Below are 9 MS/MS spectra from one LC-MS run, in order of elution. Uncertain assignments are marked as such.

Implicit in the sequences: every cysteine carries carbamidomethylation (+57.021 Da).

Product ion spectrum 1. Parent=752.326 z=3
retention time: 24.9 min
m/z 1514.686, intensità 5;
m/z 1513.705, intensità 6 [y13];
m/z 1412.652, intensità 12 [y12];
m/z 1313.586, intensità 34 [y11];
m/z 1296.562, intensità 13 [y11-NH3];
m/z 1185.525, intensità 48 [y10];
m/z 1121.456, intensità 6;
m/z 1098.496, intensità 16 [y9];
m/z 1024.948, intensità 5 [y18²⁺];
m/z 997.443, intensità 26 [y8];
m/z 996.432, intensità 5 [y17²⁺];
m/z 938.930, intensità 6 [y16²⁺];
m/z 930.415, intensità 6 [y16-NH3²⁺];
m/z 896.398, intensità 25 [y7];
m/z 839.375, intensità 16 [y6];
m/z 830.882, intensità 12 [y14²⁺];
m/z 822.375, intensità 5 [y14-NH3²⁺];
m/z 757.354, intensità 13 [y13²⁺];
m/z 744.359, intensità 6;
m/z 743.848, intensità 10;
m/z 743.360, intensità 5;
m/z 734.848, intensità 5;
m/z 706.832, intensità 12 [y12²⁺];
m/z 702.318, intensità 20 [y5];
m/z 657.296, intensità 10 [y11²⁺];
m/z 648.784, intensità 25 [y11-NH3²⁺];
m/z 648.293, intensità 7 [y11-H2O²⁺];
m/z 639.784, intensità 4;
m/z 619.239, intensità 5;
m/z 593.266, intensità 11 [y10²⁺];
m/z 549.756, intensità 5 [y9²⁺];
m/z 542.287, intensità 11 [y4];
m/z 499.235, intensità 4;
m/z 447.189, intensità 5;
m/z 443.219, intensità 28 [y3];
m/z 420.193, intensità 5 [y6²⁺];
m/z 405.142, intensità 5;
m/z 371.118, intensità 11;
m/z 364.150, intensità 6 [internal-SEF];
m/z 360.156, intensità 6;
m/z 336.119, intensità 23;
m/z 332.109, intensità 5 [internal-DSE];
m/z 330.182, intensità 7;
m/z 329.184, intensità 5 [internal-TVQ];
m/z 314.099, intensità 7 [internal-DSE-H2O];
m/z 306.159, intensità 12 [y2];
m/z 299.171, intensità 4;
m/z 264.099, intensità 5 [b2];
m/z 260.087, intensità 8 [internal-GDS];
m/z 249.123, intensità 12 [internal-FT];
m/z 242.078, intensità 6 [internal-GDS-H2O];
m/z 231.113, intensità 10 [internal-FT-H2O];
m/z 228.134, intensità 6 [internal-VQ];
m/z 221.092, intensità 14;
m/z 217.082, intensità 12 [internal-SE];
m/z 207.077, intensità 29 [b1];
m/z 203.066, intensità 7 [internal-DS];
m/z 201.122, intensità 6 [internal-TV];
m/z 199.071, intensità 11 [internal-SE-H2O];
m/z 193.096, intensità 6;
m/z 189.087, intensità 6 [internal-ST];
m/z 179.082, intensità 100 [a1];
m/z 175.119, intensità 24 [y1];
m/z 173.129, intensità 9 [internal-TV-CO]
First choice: (carb)-YGDSEFTVQSTTGHCVHMR
How sure: confident
Intensity explained: 84% | From protein: Heterogeneous nuclear ribonucleoprotein F (HNRNPF, P52597) | Precursor neutral mass: 2253.956 Da | Residues the ladder does not order: S4-E5

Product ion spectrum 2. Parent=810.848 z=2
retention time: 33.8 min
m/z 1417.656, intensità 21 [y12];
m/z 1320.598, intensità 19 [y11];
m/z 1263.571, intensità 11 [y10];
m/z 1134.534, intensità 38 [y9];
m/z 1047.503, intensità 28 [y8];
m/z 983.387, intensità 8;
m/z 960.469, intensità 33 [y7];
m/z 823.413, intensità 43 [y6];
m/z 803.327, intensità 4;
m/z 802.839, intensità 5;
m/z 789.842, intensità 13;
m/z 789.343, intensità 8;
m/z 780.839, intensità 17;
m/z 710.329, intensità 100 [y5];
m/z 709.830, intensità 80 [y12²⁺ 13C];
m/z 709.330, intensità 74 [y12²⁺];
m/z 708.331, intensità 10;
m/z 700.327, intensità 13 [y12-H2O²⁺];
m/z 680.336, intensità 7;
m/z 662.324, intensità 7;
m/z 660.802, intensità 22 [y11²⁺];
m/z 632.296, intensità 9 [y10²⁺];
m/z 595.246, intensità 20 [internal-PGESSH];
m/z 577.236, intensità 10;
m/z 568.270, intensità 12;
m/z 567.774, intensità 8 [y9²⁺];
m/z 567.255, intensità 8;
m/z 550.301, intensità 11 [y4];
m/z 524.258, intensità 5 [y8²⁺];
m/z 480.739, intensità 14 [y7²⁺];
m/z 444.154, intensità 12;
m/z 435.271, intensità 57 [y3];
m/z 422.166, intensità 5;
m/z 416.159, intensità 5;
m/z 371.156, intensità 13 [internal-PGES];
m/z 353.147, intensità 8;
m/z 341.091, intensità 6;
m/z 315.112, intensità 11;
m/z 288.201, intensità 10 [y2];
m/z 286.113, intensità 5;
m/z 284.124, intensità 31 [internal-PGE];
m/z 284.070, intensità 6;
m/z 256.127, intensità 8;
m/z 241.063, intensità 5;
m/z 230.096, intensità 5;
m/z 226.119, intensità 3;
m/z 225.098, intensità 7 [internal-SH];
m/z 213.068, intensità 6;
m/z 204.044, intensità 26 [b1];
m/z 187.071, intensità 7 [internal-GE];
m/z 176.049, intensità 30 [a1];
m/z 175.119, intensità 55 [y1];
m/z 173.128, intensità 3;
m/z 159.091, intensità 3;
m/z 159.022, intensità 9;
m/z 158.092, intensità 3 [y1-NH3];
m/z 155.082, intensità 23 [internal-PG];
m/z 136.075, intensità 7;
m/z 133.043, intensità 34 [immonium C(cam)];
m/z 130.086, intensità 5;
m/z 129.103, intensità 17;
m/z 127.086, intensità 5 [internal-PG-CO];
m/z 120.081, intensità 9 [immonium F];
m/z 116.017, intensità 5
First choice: (carb)-CPGESSHICDFIR
How sure: confident
Intensity explained: 78% | From protein: Palmitoyl-protein thioesterase 1 (PPT1, P50897) | Precursor neutral mass: 1619.681 Da | Residues the ladder does not order: none

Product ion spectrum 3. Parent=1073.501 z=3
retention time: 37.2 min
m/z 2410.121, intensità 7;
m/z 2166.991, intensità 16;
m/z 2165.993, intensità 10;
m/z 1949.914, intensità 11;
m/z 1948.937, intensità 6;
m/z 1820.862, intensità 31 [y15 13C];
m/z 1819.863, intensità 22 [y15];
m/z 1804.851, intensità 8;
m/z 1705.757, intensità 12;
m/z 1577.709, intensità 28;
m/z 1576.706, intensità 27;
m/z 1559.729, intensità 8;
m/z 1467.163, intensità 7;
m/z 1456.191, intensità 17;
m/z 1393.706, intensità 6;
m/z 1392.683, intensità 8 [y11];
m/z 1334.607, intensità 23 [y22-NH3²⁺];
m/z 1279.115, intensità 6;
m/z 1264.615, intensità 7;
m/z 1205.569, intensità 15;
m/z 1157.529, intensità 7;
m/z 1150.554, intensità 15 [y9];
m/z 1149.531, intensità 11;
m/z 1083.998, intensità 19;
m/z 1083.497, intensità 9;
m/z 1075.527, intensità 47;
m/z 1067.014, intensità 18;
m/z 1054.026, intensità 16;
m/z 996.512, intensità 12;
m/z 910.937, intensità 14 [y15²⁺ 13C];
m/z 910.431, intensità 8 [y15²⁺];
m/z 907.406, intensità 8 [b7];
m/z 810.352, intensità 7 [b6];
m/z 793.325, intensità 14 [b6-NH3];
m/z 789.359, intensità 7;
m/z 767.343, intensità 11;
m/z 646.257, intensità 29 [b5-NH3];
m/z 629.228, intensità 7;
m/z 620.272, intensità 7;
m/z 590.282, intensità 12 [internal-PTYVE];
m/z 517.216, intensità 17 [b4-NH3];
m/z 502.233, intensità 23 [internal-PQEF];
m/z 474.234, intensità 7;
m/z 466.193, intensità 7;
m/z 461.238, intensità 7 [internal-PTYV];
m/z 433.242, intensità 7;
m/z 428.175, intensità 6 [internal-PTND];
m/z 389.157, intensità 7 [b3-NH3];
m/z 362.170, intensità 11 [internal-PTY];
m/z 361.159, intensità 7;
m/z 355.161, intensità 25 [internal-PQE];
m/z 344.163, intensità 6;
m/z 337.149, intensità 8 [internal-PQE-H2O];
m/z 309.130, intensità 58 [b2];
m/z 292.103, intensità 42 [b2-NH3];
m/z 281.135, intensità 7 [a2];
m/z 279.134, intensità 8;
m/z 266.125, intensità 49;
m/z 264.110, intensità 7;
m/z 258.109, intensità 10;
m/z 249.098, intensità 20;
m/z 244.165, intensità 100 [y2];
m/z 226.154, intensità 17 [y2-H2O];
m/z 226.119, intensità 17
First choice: (carb)-HQPQEFPTYVEPTNDEICEAFRKDPK
How sure: probable
Intensity explained: 51% | From protein: Vitamin D-binding protein (GC, P02774) | Precursor neutral mass: 3217.481 Da | Residues the ladder does not order: H1-Q2, P3-F6, T8-E11, P12-D15, E16-I17, C18-D24, P25-K26

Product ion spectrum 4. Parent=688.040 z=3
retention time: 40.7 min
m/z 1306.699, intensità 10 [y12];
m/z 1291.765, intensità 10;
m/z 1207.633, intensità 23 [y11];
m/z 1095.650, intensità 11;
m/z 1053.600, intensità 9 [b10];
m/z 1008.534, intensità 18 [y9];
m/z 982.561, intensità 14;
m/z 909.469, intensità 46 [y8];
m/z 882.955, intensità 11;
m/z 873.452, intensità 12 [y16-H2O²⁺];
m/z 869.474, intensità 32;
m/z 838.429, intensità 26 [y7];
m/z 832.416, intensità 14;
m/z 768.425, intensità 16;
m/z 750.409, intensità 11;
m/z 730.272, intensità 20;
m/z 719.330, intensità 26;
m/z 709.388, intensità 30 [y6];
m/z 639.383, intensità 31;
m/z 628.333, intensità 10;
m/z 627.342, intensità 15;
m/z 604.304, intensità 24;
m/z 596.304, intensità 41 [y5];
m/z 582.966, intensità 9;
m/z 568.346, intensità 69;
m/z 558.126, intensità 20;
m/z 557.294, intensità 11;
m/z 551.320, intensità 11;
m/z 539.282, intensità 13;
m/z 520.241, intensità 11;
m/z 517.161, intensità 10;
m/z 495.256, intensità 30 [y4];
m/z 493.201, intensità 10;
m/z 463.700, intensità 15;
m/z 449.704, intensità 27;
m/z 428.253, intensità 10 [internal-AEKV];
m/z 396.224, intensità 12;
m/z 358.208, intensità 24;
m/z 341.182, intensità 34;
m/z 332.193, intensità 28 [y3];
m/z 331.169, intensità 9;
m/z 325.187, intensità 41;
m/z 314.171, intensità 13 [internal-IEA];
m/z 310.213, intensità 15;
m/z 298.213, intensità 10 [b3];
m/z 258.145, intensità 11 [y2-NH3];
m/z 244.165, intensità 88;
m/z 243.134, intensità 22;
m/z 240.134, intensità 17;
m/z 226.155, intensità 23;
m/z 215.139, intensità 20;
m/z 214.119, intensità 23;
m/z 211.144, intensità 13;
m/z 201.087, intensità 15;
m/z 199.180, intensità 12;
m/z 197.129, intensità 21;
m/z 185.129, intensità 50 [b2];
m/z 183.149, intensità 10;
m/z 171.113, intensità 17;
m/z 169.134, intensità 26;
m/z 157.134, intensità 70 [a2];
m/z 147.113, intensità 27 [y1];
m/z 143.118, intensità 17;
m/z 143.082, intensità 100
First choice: ALIEAEKVAQVAEITYGQK as its M+1 isotope
How sure: likely
Other contenders: ALIEAEKVAQ(deam)VAEITYGQK - unlikely
From protein: Erlin-2 (ERLIN2, O94905) | Precursor neutral mass: 2061.098 Da (M+1 peak)

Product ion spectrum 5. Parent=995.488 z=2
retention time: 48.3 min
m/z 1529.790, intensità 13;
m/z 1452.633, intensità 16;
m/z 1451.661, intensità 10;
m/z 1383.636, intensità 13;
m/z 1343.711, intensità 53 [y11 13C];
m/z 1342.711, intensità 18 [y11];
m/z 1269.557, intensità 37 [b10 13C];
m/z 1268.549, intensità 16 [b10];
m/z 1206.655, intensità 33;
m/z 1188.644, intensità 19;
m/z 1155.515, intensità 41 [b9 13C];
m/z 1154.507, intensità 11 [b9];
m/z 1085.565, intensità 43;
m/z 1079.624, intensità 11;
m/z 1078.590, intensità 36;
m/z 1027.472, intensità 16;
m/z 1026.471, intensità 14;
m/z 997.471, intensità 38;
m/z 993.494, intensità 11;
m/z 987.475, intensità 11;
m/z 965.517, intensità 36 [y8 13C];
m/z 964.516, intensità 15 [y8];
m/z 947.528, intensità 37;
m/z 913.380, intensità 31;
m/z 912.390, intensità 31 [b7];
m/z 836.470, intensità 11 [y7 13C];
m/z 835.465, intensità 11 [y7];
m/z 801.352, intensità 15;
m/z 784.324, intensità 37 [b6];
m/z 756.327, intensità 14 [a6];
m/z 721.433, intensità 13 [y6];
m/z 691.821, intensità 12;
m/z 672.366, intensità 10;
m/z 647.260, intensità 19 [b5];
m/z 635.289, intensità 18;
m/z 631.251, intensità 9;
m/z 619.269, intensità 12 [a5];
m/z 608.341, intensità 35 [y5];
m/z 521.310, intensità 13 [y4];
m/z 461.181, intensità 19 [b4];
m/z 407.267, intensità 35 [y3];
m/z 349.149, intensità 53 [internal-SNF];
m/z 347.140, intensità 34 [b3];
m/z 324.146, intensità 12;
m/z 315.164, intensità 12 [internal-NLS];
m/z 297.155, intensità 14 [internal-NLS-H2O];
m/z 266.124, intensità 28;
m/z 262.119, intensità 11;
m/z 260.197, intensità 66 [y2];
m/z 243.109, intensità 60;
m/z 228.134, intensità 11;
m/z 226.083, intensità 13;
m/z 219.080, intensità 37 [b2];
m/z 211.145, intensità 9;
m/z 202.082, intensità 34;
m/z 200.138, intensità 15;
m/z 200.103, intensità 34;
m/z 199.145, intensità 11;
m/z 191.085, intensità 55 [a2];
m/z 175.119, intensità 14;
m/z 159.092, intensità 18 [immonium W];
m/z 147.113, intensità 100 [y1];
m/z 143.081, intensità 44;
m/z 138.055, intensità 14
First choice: SMQNWHQLENLSNFIK as its M+1 isotope
How sure: possible
Other contenders: SMQNWHQLEN(deam)LSNFIK - unlikely
From protein: Calponin-2 (CNN2, Q99439) | Precursor neutral mass: 1988.961 Da (M+1 peak)

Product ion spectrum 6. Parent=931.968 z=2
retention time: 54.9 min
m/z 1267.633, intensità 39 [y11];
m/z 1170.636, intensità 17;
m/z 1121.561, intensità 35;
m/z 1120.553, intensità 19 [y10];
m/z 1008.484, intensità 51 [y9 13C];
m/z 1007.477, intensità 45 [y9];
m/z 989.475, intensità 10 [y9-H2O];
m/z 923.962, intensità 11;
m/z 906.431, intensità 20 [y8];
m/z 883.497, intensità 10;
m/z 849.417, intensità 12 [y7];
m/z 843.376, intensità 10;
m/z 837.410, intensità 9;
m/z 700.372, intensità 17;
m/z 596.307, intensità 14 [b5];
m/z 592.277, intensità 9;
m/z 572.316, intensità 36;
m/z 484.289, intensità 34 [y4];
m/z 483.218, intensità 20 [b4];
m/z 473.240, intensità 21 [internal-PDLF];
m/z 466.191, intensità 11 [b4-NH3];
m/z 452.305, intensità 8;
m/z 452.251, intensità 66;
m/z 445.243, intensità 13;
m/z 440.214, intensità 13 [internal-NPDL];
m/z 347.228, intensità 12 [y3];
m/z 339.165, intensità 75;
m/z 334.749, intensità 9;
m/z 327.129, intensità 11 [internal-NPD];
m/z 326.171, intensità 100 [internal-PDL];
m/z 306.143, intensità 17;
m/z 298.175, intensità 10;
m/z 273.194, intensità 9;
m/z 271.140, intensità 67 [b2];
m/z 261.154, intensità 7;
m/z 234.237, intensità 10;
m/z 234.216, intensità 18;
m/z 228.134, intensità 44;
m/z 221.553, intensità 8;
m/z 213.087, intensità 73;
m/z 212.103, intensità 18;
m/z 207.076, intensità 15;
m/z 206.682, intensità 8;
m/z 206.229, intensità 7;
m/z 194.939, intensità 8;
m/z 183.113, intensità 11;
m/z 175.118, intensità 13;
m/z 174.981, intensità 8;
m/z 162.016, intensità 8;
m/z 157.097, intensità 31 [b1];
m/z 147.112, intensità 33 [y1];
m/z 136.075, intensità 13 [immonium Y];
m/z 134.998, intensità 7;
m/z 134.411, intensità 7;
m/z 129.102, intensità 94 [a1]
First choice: (carb)-LNPDLFITGSYDHTVK
How sure: confident
Intensity explained: 51% | From protein: U3 small nucleolar RNA-associated protein 15 homolog (UTP15, Q8TED0) | Precursor neutral mass: 1861.921 Da | Residues the ladder does not order: P3-D4, S10-D12, T14-V15

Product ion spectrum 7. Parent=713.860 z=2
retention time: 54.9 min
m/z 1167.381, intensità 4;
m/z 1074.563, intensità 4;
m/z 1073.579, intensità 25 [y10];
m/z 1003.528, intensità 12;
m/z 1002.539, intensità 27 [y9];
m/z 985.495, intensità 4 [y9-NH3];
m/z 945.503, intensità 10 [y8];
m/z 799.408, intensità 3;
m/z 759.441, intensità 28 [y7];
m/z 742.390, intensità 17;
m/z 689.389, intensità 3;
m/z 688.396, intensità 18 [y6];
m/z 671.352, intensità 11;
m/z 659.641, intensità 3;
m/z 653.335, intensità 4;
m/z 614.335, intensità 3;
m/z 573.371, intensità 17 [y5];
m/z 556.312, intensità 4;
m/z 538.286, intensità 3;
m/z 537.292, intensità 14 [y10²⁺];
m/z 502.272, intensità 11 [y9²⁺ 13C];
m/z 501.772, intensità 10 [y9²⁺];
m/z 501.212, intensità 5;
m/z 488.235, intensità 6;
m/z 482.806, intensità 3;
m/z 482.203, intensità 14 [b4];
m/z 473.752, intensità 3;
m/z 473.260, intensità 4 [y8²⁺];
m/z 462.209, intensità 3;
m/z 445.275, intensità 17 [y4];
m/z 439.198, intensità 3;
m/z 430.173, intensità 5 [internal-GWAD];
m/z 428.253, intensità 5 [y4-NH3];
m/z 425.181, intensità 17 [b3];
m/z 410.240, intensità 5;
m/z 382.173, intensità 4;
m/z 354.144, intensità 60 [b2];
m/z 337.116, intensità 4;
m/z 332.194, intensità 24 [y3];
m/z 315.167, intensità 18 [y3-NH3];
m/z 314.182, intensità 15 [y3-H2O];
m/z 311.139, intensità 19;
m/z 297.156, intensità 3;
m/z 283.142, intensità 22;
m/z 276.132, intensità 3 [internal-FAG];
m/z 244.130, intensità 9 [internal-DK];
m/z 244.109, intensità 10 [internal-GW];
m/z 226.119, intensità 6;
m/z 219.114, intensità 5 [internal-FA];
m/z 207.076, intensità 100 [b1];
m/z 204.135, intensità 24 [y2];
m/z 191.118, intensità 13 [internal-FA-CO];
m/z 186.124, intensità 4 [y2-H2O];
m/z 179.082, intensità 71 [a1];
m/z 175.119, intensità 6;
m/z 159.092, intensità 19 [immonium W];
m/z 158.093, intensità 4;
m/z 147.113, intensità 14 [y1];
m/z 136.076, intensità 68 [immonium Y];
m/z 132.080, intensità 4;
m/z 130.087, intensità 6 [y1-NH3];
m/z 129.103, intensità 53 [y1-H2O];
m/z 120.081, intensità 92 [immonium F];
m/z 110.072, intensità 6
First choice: (carb)-YFAGWADKIQGK
How sure: confident
Intensity explained: 83% | From protein: Retinaldehyde dehydrogenase 3 (ALDH1A3, P47895) | Precursor neutral mass: 1425.705 Da | Residues the ladder does not order: none

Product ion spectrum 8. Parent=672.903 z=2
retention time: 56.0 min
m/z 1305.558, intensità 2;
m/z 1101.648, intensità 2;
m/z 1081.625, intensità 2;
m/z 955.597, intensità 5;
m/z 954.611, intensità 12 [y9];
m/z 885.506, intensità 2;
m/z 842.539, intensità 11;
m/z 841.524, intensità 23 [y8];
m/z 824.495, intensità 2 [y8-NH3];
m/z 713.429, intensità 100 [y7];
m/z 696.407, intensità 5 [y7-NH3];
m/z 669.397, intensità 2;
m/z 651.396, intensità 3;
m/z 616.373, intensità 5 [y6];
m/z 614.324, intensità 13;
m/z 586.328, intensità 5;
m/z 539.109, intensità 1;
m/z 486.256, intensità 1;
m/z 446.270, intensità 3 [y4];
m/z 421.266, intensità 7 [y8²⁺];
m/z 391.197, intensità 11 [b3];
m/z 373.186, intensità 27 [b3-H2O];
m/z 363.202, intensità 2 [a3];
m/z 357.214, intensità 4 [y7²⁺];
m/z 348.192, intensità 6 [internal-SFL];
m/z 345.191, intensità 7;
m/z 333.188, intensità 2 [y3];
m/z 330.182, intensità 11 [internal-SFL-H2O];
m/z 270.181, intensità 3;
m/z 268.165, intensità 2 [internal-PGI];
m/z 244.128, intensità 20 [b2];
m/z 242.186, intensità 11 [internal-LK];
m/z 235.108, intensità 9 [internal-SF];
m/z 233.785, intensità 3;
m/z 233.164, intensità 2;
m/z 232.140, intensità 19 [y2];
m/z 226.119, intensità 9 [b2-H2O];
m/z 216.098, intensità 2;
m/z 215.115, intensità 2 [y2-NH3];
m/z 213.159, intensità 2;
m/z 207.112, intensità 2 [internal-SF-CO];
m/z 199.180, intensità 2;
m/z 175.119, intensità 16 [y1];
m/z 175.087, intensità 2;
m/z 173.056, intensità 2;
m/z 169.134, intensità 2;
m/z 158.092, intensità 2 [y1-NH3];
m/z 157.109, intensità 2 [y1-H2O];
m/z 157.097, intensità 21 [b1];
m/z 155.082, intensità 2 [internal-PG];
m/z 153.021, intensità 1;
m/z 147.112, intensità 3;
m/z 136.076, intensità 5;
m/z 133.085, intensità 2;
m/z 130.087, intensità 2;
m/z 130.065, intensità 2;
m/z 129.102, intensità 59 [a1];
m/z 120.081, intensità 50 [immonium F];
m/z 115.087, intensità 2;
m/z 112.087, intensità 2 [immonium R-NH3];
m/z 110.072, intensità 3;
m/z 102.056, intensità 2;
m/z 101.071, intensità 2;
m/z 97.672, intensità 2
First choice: (carb)-LSFLKPGILTGR
How sure: confident
Intensity explained: 82% | From protein: Antiviral innate immune response receptor RIG-I (RIGI, O95786) | Precursor neutral mass: 1343.791 Da | Residues the ladder does not order: G7-I8

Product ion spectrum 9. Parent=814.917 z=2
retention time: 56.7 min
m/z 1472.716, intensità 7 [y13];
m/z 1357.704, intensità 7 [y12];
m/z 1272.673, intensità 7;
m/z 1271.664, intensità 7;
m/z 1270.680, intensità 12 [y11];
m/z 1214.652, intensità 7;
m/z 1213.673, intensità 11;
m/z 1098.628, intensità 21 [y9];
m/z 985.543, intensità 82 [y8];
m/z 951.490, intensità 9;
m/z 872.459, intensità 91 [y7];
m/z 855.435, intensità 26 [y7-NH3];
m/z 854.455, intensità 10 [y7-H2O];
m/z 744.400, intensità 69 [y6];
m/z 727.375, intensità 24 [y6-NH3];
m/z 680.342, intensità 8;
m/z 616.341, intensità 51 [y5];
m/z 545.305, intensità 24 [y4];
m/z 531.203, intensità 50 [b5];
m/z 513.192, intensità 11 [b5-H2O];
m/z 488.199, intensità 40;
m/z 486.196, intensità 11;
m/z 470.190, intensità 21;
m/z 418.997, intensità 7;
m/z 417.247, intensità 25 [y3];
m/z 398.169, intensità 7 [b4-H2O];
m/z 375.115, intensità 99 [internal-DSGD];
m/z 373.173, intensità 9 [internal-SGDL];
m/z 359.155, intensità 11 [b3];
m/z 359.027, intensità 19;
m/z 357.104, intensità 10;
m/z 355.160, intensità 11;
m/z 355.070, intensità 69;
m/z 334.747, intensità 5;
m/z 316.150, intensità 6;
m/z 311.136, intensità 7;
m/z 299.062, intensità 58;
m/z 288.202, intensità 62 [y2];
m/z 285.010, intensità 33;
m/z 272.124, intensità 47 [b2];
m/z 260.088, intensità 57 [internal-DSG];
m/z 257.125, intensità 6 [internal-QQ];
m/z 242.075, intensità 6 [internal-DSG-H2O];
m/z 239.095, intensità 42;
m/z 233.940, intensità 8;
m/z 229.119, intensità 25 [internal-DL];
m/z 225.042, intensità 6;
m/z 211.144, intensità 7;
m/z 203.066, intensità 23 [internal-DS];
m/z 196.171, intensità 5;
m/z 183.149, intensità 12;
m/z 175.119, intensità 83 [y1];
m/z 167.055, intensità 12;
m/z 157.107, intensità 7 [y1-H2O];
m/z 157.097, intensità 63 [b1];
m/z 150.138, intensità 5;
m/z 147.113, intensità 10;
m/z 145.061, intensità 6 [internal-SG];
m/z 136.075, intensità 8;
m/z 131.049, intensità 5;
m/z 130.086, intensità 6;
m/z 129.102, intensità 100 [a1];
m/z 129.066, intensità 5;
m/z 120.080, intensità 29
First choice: (carb)-LDSGDLLQQAQEIR
How sure: confident
Intensity explained: 69% | From protein: Nicotinate phosphoribosyltransferase (NAPRT, Q6XQN6) | Precursor neutral mass: 1627.819 Da | Residues the ladder does not order: G4-D5

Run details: organism=Homo sapiens. Sample conditions: material: lung tissue; clinical group: lung squamous cell carcinoma tumor; method: label-free LC-MS/MS, Q Exactive, basic reversed-phase fractionation; fraction: bRPLC fraction 01. Proteins were cut into peptides with trypsin. Ions fragmented via HCD.